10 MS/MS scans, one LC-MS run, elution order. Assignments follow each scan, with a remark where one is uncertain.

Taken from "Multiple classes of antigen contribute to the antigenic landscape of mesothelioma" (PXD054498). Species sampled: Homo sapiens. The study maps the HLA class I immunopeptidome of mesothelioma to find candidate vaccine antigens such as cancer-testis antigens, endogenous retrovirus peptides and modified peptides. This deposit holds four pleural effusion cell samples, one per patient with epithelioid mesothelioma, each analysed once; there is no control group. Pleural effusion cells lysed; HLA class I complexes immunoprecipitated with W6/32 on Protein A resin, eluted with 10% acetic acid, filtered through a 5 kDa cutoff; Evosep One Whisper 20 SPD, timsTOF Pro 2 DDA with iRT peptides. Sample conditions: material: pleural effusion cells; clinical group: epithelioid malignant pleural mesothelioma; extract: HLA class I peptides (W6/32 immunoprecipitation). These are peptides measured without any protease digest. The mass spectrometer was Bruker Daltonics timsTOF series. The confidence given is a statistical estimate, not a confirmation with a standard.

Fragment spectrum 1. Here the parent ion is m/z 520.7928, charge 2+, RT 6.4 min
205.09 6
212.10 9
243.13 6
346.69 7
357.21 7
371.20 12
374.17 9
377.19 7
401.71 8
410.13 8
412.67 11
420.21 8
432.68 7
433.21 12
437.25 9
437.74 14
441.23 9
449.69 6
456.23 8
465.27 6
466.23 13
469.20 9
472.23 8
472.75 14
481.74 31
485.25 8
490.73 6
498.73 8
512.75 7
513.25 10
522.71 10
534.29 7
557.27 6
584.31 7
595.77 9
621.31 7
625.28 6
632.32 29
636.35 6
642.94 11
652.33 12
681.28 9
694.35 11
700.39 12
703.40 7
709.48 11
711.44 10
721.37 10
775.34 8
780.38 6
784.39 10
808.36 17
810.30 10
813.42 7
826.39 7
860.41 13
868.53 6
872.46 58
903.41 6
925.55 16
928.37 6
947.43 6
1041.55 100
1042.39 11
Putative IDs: no peptide assigned
Measured neutral mass: 1039.571 Da

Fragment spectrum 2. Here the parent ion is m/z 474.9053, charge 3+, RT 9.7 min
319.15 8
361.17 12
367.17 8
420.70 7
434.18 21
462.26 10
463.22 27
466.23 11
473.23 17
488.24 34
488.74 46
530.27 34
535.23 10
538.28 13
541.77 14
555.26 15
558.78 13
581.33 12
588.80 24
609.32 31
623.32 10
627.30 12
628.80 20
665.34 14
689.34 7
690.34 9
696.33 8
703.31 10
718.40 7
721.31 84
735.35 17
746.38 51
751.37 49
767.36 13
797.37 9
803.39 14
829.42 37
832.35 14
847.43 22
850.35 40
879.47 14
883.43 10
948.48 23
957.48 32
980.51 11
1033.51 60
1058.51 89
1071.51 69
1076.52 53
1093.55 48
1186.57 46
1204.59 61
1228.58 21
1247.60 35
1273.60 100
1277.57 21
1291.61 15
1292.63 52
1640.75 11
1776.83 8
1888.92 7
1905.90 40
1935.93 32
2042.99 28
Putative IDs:
1. APRHFHTQTQSL [fairly confident, 90%]
PTMs: none | Mass error: -15.7 ppm | Backbone bonds with an ion: 8 of 11 | Taxon: Homo sapiens | Measured neutral mass: 1421.694 Da | Order not shown by the fragments: A1-H4
Explained peaks:
int HTQ	367.17
b4	462.26
b8 2+	488.24
b9-NH3 2+	530.27
int PRHF	538.28
a5	581.33
b5	609.32
b6	746.38
y7-NH3	797.37
b7-H2O	829.42
b7	847.43
b8-H2O	957.48
b9-H2O	1058.51
b9	1076.52
b10-H2O	1186.57
b10	1204.59
b11-H2O	1273.60
b11	1291.61

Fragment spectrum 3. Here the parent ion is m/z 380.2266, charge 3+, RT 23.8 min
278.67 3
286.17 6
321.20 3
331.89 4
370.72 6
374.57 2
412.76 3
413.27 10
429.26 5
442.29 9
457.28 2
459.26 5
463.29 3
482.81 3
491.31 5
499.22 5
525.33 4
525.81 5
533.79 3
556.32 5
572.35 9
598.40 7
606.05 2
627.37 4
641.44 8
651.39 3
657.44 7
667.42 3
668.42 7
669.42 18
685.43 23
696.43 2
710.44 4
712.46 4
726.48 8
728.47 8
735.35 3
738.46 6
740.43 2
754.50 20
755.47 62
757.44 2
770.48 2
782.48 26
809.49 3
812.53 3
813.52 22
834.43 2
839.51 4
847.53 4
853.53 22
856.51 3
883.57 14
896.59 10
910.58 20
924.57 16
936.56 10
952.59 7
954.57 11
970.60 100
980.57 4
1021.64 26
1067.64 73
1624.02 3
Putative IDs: no confident match
Measured neutral mass: 1137.658 Da

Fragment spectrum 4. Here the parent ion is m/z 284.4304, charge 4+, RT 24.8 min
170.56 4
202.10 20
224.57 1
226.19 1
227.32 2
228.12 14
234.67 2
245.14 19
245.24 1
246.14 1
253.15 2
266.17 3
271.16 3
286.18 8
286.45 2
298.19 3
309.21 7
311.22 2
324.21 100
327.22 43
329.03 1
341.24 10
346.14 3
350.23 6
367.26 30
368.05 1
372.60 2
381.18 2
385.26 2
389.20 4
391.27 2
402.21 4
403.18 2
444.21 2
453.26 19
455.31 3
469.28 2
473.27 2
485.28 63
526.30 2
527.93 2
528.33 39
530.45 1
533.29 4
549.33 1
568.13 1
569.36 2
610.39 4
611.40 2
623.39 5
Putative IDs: unknown
Measured neutral mass: 1133.692 Da

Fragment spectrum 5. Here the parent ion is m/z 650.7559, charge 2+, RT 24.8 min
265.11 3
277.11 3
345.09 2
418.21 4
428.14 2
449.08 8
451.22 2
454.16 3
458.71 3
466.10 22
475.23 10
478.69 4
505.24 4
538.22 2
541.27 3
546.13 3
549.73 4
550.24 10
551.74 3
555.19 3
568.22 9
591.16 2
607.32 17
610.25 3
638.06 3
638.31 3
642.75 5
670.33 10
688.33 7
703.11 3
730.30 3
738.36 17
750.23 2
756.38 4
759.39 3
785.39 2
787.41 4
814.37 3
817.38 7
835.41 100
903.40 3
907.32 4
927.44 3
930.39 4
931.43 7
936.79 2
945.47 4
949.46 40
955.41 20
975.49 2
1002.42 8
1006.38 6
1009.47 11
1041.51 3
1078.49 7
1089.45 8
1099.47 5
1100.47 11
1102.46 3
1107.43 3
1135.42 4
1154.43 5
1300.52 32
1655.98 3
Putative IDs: not identified
Measured neutral mass: 1299.497 Da

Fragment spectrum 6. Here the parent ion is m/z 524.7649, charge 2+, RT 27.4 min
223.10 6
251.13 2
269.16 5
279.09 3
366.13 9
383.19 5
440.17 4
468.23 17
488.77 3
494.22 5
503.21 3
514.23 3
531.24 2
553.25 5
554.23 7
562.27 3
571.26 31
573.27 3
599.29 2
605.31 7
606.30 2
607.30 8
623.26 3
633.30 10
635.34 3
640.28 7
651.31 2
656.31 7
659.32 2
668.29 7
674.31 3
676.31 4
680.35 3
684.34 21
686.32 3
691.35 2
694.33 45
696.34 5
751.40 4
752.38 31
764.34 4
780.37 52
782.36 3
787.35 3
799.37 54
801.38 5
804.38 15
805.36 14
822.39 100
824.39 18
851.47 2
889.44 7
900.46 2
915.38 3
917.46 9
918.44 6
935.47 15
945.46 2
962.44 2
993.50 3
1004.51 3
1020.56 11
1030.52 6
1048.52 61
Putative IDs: unidentified
Measured neutral mass: 1047.515 Da
Some peaks fit a peptide that may have been co-isolated: SYDLGMNHL, charge 2, m/z 525.23; its peaks: y2 269.16, b3 366.13, y5 571.26, y6 684.34, y7 799.37, y8 962.44

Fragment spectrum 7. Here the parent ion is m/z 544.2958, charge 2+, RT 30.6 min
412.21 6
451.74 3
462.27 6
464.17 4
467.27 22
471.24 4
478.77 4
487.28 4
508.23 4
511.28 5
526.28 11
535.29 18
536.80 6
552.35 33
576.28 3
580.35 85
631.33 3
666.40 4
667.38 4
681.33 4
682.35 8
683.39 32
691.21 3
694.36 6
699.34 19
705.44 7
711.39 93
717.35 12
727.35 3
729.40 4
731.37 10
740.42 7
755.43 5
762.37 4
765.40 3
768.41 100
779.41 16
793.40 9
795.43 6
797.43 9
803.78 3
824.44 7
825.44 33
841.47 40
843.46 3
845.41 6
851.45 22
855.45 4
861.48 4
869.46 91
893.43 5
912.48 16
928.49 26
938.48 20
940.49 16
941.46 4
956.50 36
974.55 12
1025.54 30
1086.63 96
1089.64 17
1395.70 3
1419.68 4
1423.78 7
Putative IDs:
1. RPVNLMGTSL [fairly confident, 95%]
PTMs: none | Mass error: -7.8 ppm | Backbone bonds with an ion: 6 of 9 | Taxon: Homo sapiens | Measured neutral mass: 1086.577 Da | Order not shown by the fragments: R1-N4
Explained peaks:
b4	467.27
y5	508.23
precursor-H2O 2+	535.29
a5	552.35
b5	580.35
a6	683.39
b6-NH3	694.36
b6	711.39
y7-H2O	717.35
a7	740.42
b7	768.41
a8	841.47
b8-H2O	851.45
b8	869.46
a9	928.49
b9-H2O	938.48
b9	956.50

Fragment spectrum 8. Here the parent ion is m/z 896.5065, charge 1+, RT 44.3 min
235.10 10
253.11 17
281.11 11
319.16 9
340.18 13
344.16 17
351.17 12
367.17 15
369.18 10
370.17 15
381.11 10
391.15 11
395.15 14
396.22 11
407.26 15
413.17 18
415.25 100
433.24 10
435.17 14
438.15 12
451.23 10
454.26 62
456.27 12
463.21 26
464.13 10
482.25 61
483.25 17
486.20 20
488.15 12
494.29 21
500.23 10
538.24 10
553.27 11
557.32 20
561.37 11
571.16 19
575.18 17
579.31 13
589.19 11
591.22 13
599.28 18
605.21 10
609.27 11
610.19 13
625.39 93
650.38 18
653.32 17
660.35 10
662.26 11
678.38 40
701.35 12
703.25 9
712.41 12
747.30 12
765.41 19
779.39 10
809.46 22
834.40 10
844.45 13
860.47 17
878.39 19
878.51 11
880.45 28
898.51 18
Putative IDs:
1. SPSPLPVSL [confident, 98%]
PTMs: none | Mass error: -2.5 ppm | Backbone bonds with an ion: 8 of 8 | Taxon: Homo sapiens | Measured neutral mass: 895.499 Da | Order not shown by the fragments: none
Explained peaks:
b4-H2O	351.17
b4	369.18
int PLPV	407.26
y4	415.25
a5	454.26
b5	482.25
b5 isotope	483.25
int PLPVS	494.29
b6	579.31
y6	625.39
a7	650.38
b7-H2O	660.35
b7	678.38
y7	712.41
b8	765.41
y8	809.46
precursor-H2O	878.51

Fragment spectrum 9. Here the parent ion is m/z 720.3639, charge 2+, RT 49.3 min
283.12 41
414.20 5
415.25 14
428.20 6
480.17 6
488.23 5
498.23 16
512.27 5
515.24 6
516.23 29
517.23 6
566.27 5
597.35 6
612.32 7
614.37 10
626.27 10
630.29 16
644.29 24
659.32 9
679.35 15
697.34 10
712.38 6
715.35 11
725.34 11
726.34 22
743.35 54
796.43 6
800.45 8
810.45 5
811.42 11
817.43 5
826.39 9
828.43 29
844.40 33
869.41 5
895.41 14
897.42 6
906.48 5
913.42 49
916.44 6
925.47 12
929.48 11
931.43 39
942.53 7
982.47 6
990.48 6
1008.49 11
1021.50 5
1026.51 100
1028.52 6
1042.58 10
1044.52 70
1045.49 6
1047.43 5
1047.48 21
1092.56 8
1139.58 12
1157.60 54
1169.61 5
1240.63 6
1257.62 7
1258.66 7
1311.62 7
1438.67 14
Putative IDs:
1. SEIGEQVTSLITY [confident, 99%]
PTMs: none | Mass error: -4.1 ppm | Backbone bonds with an ion: 8 of 12 | Taxon: Homo sapiens | Measured neutral mass: 1438.713 Da | Order not shown by the fragments: S1-E5
Explained peaks:
y2	283.12
int GEQV	414.20
int TSLI	415.25
int IGEQ	428.20
a5	488.23
b5-H2O	498.23
b5	516.23
b5 isotope	517.23
b6-H2O	626.27
b6	644.29
y6-H2O	679.35
a7	715.35
b7-H2O	725.34
b7-NH3	726.34
b7	743.35
y7	796.43
b8-H2O	826.39
b8	844.40
y8-H2O	906.48
b9-H2O	913.42
b9	931.43
b10-H2O	1026.51
b10	1044.52
y10-H2O	1092.56
b11-H2O	1139.58
b11	1157.60
b12-H2O	1240.63
b12	1258.66

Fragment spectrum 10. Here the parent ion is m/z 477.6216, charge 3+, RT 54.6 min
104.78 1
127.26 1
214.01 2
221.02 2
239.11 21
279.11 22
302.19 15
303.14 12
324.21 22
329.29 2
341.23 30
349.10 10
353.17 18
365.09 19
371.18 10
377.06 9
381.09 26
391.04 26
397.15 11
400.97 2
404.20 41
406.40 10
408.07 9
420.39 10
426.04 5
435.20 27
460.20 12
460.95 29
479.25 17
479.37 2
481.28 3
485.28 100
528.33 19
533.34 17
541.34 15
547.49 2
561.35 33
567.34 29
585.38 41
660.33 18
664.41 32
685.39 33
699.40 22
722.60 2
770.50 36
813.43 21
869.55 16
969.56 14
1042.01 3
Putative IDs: no peptide assigned
Measured neutral mass: 1429.843 Da